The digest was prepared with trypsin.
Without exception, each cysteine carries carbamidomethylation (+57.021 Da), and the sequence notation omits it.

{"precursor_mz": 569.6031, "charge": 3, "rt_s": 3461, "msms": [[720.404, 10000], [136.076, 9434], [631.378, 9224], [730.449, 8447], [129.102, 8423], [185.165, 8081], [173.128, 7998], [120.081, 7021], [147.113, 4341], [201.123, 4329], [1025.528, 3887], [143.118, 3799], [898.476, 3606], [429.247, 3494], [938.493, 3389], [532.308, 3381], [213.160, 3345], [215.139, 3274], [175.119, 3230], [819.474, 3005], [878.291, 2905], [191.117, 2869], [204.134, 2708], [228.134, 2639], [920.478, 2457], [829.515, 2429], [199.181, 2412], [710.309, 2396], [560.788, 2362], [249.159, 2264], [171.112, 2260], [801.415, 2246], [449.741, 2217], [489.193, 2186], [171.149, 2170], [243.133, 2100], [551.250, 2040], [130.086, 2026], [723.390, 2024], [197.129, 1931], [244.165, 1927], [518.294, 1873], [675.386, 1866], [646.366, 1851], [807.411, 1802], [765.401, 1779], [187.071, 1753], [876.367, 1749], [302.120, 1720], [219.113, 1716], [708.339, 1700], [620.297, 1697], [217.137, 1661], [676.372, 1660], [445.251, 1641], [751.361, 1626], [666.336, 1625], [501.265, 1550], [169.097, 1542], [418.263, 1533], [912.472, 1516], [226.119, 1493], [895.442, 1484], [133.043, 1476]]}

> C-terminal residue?
K (lysine).

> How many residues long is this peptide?
Residues: 16.

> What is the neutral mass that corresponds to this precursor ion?
1705.787 Da, from (m/z − 1.00728) × 3.

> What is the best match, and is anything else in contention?
QSSGENCDVVVNTLGK (high, 99%)

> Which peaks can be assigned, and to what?
129.102 is y_1-H2O, 130.086 is y_1-NH3, 133.043 is immonium C(cam), 147.113 is y_1, 201.123 is y_4-NH3^2+, 204.134 is y_2, 418.263 is y_4, 489.193 is b_5, 532.308 is y_5, 631.378 is y_6, 730.449 is y_7, 829.515 is y_8, 878.291 is b_8